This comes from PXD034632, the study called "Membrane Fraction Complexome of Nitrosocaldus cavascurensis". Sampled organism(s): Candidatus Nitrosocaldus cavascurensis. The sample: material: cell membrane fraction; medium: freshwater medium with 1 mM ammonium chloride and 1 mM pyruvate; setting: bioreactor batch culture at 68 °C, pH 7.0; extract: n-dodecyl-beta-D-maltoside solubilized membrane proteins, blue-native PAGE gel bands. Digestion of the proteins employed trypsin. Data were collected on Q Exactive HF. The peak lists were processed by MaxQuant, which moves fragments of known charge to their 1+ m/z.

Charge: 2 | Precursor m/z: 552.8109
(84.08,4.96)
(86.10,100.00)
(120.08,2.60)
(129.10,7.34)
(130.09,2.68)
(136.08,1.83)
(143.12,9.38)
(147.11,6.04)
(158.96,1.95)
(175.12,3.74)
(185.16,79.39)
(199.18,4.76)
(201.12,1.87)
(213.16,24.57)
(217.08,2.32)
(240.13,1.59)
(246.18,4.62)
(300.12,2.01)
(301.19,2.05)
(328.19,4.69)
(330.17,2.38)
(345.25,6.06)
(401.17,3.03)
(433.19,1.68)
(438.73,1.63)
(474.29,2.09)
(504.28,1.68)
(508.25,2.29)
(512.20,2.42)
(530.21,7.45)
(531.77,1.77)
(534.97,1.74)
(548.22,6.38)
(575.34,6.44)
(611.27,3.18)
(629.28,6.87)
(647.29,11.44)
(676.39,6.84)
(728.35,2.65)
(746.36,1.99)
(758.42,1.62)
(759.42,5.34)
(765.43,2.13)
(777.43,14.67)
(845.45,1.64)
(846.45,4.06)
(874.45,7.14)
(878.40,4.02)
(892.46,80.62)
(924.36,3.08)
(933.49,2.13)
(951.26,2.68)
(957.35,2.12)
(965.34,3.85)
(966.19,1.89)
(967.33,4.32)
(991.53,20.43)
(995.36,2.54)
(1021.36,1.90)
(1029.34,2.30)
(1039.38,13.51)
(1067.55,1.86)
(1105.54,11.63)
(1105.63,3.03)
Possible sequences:
  IVDTTTEVVK, probability 0.99
Mass error: -0.1 ppm | Matched intensity: 71% | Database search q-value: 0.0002 | Protein's organism: Candidatus Nitrosocaldus | Order not shown by the fragments: none
Peak identities: 84.08 [imm. K-NH3] | 86.10 [imm. L/I] | 129.10 [y1-H2O] | 130.09 [y1-NH3] | 147.11 [y1] | 185.16 [a2] | 213.16 [b2] | 217.08 [int DT] | 246.18 [y2] | 328.19 [b3] | 330.17 [int TEV] | 345.25 [y3] | 433.19 [int TTTE] | 474.29 [y4] | 575.34 [y5] | 676.39 [y6] | 759.42 [y7-H2O] | 777.43 [y7] | 874.45 [y8-H2O] | 892.46 [y8] | 991.53 [y9]